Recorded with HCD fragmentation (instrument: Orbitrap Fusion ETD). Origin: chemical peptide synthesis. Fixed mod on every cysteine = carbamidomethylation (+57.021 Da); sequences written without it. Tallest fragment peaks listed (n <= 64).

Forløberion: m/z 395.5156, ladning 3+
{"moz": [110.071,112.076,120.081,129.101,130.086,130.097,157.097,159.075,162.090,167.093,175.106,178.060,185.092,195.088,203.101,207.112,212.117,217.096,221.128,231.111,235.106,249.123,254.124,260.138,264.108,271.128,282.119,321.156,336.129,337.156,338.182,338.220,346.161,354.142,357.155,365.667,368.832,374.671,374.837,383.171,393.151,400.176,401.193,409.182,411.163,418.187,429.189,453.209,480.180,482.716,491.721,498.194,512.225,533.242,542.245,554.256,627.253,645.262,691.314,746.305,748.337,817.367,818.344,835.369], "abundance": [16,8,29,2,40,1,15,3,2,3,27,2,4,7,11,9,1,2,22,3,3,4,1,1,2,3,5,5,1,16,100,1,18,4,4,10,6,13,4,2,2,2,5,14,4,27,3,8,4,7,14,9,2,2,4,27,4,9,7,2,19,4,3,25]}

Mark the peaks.
y2 +YR = 338.182 | y3 +D = 453.209 | y4 +T = 554.256 | y5 +H = 691.314 | y5 2+ = 346.161 | y6 +G = 748.337 | y6 2+ = 374.671 | y7 +S = 835.369 | y7 2+ = 418.187 | y8 2+ +F = 491.721 | y9 2+ +T = 542.245 | b2 +TT = 203.101 | y2-NH3 = 321.156 | y5-H2O 2+ = 337.156 | y6-H2O 2+ = 365.667 | y7-NH3 = 818.344 | y7-H2O 2+ = 409.182 | y8-H2O 2+ = 482.716 | y9-H2O 2+ = 533.242 | b2-H2O = 185.092 | a2 = 175.106 | internal GH-CO = 167.093 | internal GH = 195.088 | internal FS-CO = 207.112 | internal FS-H2O = 217.096 | internal TF-CO = 221.128 | internal TF-H2O = 231.111 | internal FS = 235.106 | internal TF = 249.123 | internal SGH-H2O = 264.108 | internal SGH = 282.119 | internal HTD-H2O = 336.129 | internal HTD = 354.142 | internal SGHT = 383.171 | internal GHTD = 411.163 | internal FSGH = 429.189 | imm(H) = 110.071 | imm(F) = 120.081

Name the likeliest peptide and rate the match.
- TTFSGHTDYR (prob. 0.99)

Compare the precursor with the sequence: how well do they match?
Theoretical m/z = 395.5159, thus error = -0.7 ppm.

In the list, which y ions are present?
y2, y3, y4, y5, y6, y7, y8 and y9.

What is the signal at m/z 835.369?
The peak at m/z 835.369 belongs to y7, i.e. the last 7 residues (SGHTDYR), charge 1+.